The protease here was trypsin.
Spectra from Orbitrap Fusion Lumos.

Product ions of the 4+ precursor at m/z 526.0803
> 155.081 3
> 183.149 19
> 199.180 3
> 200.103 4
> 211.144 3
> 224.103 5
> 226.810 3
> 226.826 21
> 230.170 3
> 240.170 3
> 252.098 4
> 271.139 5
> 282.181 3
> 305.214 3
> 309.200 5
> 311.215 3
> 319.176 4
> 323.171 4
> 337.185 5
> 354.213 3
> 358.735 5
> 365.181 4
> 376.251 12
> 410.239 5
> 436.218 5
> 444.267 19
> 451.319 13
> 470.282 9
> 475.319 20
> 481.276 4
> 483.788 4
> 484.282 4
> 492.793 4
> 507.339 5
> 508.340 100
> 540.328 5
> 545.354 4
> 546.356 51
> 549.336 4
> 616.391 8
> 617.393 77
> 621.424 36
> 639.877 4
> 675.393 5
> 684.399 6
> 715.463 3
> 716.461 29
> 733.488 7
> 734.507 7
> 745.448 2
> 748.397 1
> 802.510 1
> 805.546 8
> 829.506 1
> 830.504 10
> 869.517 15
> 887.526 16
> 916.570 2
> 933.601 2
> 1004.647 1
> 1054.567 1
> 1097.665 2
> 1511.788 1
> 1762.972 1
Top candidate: [TMTpro]-AVAAVNGPIAQALIGK[TMTpro], uncertain; or [TMTpro]-AVAAVNGPIAQAILGK[TMTpro], uncertain
I/L variants: identical fragment masses.
Matched peaks for the first candidate:
508.340: y2+
617.393: b4+
546.356: b3+
621.424: y3+
716.461: b5+
475.319: b2+
183.149: PI-CO internal
887.526: b7+
869.517: b7-H2O+
451.319: y1+
376.251: b1+
830.504: b6+
805.546: y5+
734.507: y4+
271.139: VNG internal
410.239: PIAQ internal
200.103: AQ internal
481.276: PIAQA internal
211.144: PI internal
155.081: GP internal
282.181: PIA internal
311.215: y3++
305.214: intact tag
916.570: y6-NH3+
1097.665: b9+
933.601: y6+
1004.647: y7+
802.510: a6+